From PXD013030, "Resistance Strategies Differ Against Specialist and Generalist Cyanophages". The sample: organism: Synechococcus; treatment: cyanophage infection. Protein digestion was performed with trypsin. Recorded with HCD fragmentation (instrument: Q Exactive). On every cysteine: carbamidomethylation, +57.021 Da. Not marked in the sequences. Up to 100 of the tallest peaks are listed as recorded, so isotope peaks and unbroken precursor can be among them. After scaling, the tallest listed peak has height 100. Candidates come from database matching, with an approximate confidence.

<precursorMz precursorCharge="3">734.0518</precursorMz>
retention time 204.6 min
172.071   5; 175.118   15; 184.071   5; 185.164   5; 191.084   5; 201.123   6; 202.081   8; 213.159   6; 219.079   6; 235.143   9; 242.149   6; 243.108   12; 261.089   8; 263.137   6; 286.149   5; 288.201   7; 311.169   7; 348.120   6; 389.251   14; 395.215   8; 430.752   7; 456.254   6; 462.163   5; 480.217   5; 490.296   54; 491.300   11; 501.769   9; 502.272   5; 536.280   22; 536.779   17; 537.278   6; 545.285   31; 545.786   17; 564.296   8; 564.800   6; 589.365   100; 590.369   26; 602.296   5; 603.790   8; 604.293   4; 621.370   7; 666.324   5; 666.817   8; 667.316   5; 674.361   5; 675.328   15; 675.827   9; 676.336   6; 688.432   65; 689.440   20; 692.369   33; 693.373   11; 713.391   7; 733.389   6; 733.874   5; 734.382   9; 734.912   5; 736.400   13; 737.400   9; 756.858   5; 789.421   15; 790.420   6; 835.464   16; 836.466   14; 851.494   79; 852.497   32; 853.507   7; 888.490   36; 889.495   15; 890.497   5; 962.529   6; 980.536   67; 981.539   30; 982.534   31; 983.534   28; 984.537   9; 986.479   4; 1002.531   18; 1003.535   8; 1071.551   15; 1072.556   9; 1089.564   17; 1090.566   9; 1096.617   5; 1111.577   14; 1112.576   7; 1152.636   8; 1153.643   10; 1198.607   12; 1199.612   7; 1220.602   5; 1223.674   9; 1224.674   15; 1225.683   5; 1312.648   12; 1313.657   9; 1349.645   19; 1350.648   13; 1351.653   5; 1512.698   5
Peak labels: 175.12 y1, 288.20 y2, 389.25 y3, 490.30 y4, 589.37 y5, 688.43 y6, 851.49 y7, 1198.61 y10, 1312.65 y11, 213.16 b2, 692.37 b6, 789.42 b7, 395.22 b7++, 888.49 b8, 1002.53 b9, 501.77 b9++, 1349.65 b12, 675.33 b12++, 1512.70 b13, 756.86 b13++, 674.36 b6-H2O, 666.32 b12-H2O++, 666.82 b12-NH3++, 185.16 a2, 201.12 int(VT), 235.14 int(YV-CO), 263.14 int(YV), 311.17 int(PVN), 348.12 int(TMD), 462.16 int(NTMD), 480.22 int(LHND), 491.30 y4 13C, 502.27 b9++ 13C, 590.37 y5 13C, 667.32 b12-NH3++ 13C, 675.83 b12++ 13C, 689.44 y6 13C, 693.37 b6 13C, 790.42 b7 13C, 852.50 y7 13C, 853.51 y7 13C2, 889.50 b8 13C, 890.50 b8 13C2, 1003.54 b9 13C, 1199.61 y10 13C, 1313.66 y11 13C, 1350.65 b12 13C, 1351.65 b12 13C2
Possible peptides:
* VLLHNDPVNTMDYVVTTLR	strong, 90%
* VLLHNDPVNTDMYVVTTLR	very weak, 10%
Two adjacent residues could be the other way round.
Modified residues: none | Formula: C97H158N26O30S | Calculated mass: 2199.1358 Da | Mass error: -1.0 ppm | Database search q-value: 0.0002 | Stretches of unproven order: V1-L2, L3-D6, T10-D12